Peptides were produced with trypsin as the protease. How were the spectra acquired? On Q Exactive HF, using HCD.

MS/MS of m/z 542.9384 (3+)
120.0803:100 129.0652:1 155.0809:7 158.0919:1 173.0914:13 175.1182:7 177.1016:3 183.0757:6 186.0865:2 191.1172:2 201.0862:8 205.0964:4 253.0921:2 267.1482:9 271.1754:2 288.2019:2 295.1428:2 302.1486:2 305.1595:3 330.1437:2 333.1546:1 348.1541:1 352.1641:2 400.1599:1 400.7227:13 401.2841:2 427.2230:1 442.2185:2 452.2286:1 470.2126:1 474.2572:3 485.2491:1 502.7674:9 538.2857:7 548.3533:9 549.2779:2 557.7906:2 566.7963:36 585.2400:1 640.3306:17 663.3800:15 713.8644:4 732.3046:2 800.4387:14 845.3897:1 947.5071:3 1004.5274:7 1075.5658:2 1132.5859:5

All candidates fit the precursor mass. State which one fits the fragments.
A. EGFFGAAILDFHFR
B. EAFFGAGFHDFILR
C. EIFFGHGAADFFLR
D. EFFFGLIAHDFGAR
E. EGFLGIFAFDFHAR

B. Matched b and y fragment ions: 3 for A, 19 for B, 2 for C, 1 for D and 1 for E.

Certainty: secure, 99%
Marked peaks: y1 175.1182, y2 288.2019, y3 401.2841, y4 548.3533, y5 663.3800, y6 800.4387, y6^2 400.7227, y7 947.5071, y7^2 474.2572, y8 1004.5274, y8^2 502.7674, y9 1075.5658, y9^2 538.2857, y10 1132.5859, y10^2 566.7963, y11^2 640.3306, y11^3 427.2230, y12^2 713.8644, b2 201.0862, b3 348.1541, y1-NH3 158.0919, y2-NH3 271.1754, y10-H2O^2 557.7906, b2-H2O 183.0757, b3-H2O 330.1437, a2 173.0914, int GA 129.0652, int FG-CO 177.1016, int GAG 186.0865, int FG 205.0964, int HD 253.0921, int FF-CO 267.1482, int FF 295.1428, int FGAG 333.1546, int FFG 352.1641, int FHD 400.1599, Imm-F 120.0803